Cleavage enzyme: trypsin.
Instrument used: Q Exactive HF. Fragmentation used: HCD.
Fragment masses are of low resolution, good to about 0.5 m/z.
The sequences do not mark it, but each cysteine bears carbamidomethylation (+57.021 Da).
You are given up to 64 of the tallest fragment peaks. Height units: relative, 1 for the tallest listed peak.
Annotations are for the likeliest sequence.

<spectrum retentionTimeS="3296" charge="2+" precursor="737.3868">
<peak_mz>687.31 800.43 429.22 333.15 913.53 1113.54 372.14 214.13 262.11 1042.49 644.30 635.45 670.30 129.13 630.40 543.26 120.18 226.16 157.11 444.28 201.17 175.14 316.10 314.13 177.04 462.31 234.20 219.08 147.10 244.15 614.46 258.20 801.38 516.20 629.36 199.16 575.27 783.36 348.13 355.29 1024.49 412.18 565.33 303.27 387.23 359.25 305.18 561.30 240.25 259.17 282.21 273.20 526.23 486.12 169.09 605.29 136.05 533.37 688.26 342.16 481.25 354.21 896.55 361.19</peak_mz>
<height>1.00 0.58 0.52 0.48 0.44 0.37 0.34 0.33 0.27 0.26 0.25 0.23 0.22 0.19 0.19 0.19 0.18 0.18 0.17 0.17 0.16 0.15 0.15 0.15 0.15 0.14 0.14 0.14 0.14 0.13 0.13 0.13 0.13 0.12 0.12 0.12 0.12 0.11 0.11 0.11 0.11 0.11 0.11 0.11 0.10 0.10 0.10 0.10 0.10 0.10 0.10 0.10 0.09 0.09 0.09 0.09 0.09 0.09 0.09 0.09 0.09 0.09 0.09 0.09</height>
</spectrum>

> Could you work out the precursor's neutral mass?
The expression (m/z − 1.00728) × 2 evaluates to 1472.759 Da.

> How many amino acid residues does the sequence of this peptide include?
Number of residues: 15.

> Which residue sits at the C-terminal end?
Lysine (K)

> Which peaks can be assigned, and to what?
147.10: y1
372.14: y3
429.22: y4
630.40: y6
687.31: y7
800.43: y8
913.53: y9
1042.49: y10
1113.54: y11
157.11: b2
214.13: b3
361.19: b4
561.30: b6
354.21: y3-H2O
412.18: y4-NH3
526.23: y5-NH3
670.30: y7-NH3
783.36: y8-NH3
1024.49: y10-H2O
333.15: a4
129.13: a2 or y1-H2O
543.26: y5 or b6-H2O
120.18: immonium F
688.26: y7 M+1
801.38: y8 M+1

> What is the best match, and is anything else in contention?
VGGFAELIGSNGPQK
How sure: 0.99
Next best: none in contention

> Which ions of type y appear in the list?
y1, y3, y4, y6, y7, y8, y9, y10 and y11.

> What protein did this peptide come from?
NEDD4-like E3 ubiquitin-protein ligase WWP2 (WWP2, O00308), residues 806 to 820.

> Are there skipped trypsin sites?
Missed sites: 0.

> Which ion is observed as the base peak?
The ion y7 accounts for m/z 687.31: the last 7 residues (GSNGPQK), charge 1+.